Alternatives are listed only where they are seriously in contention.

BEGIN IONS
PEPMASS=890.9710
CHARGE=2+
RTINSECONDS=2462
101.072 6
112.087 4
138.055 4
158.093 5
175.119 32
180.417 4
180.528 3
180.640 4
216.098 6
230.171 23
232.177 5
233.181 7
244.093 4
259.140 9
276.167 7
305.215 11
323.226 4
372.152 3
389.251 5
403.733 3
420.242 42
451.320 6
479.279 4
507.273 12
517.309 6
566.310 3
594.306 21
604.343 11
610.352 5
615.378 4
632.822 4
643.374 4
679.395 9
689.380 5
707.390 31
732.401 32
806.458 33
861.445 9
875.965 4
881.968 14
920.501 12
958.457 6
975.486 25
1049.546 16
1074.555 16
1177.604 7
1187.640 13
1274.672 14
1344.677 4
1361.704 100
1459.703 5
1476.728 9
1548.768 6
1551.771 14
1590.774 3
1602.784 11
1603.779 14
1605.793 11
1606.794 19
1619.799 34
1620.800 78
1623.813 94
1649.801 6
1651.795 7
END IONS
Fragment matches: 101.072 (imm. Q), 112.087 (imm. R-NH3), 158.093 (y1-NH3), 175.119 (y1), 216.098 (int QS), 244.093 (int NE), 259.140 (y2-NH3), 276.167 (y2), 305.215 (whole tag), 372.152 (int NEQ), 389.251 (y3), 420.242 (b1), 479.279 (a2), 507.273 (b2), 517.309 (y4), 566.310 (a3), 594.306 (b3), 604.343 (y5), 679.395 (a4), 689.380 (b4-H2O), 707.390 (b4), 732.401 (y6), 806.458 (b5), 861.445 (y7), 881.968 (p-H2O++), 920.501 (b6), 958.457 (y8-NH3), 975.486 (y8), 1049.546 (b7), 1074.555 (y9), 1177.604 (b8), 1187.640 (y10), 1274.672 (y11), 1344.677 (y12-NH3), 1361.704 (y12)
Likeliest peptide: [TMTpro]-DSSLVNEQSQITR [99%]
Mods: a TMTpro tag on the N-terminus
Precursor mass error: -0.7 ppm
Intensity explained: 58%
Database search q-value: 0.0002
Protein match: Transcription termination factor 1 (TTF1, Q15361)
Location: 39-51
Neutral mass: 1779.927 Da

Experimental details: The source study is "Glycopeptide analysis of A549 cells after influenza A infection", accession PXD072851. The sample: organism: Homo sapiens; influenza A virus; strain: A549; material: cells; fraction: F13. Digestion: trypsin. Fragmentation by HCD.